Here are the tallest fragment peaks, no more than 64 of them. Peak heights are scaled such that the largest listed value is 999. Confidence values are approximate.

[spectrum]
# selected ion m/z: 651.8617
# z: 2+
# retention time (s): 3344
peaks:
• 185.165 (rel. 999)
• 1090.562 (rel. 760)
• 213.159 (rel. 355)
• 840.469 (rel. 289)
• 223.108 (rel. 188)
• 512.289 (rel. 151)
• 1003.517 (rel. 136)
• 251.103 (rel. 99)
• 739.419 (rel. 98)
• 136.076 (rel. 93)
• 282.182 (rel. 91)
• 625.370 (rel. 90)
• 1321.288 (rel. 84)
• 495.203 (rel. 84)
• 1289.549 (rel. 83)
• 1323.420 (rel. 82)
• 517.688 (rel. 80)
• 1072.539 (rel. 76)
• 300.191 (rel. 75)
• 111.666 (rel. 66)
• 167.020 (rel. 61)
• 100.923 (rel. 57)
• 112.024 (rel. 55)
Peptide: LVSYTNLTQGAK[+8.0142], probability 99%
Modifications: a heavy SILAC label on K12 | Molecular formula: C51[13C]6H95N13[15N]2O19 | Bonds covered: 6 of 11 | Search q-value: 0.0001 | Protein match: Solute carrier family 12 member 4 (SLC12A4, Q9UP95) | Residues whose order the peaks leave open: L1-V2, T8-K12
Fragment ions:
136.076: Imm-Y
185.165: a2
213.159: b2
223.108: internal SY-CO
251.103: internal SY
282.182: b3-H2O
300.191: b3
512.289: y5
625.370: y6
739.419: y7
840.469: y8
1003.517: y9
1072.539: y10-H2O
1090.562: y10

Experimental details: Organism of origin: Homo sapiens. The sample: strain: MKN-45; material: cells; health: stomach cancer; fraction: fraction 7. Proteolysis was carried out with trypsin. Fragment spectra were generated by HCD and measured on Q Exactive.